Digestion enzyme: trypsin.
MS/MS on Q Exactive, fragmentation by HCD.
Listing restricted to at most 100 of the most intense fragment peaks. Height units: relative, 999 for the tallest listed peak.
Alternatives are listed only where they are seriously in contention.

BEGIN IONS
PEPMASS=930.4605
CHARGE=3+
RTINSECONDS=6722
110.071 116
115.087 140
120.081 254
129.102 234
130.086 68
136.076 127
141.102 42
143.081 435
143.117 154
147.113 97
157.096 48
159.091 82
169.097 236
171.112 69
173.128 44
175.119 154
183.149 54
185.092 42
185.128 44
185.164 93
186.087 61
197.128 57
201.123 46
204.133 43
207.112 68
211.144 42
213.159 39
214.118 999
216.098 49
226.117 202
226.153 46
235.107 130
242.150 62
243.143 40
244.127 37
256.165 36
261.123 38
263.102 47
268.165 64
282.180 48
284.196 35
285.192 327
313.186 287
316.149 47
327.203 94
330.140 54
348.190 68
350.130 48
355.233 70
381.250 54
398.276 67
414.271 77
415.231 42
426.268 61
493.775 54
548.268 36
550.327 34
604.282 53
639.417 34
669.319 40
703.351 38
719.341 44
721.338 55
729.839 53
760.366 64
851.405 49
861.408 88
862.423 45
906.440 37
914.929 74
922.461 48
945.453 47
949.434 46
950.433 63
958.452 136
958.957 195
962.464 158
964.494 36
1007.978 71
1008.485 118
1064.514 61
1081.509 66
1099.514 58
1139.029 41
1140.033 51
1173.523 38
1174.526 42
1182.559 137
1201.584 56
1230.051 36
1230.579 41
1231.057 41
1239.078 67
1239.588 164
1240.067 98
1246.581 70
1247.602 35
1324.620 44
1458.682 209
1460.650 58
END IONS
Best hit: AAAVLSDFVSGANKPDFHTTGVNWER
ID confidence: very strong
Mods: none | Calculated mass: 2788.3569 Da | Mass error: +1.0 ppm | Precursor neutral mass: 2788.360 Da | Stretches of unproven order: G11-K14, P15-D16, N23-E25
Matched peaks: imm. H at 110.071, a2 at 115.087, imm. F at 120.081, internal-GV-CO at 129.102, b2 at 143.081, internal-AV-CO at 143.117, internal-GV at 157.096, imm. W at 159.091, internal-AV at 171.112, internal-LS-CO at 173.128, y1 at 175.119, internal-VL-CO at 185.164, internal-AN at 186.087, internal-LS at 201.123, internal-VL at 213.159, b3 at 214.118, internal-SGA at 216.098, internal-VSG-H2O at 226.117, internal-KP at 226.153, internal-DF-CO at 235.107, internal-AAV at 242.150, internal-NK at 243.143, internal-VSG at 244.127, internal-DF at 263.102, internal-AVL at 284.196, a4 at 285.192, b4 at 313.186, internal-LSD at 316.149, internal-SGAN at 330.140, internal-SDF at 350.130, internal-AAVL at 355.233, a5 at 398.276, b5 at 426.268, y4 at 604.282, y5 at 703.351, y12-NH3++ at 721.338, y12++ at 729.839, y6 at 760.366, y7 at 861.408, y16-NH3++ at 906.440, y16++ at 914.929, y8-NH3 at 945.453, y17-H2O++ at 949.434, y17++ at 958.452, y17++ isotope at 958.957, y8 at 962.464, y18++ at 1007.978, y18++ isotope at 1008.485, y19++ at 1081.509, y9 at 1099.514, y20++ at 1139.029, y21-H2O++ at 1173.523, y21++ at 1182.559, y22-NH3++ at 1230.579, y22++ at 1239.078, y22++ isotope at 1239.588, y10 at 1246.581, y12 at 1458.682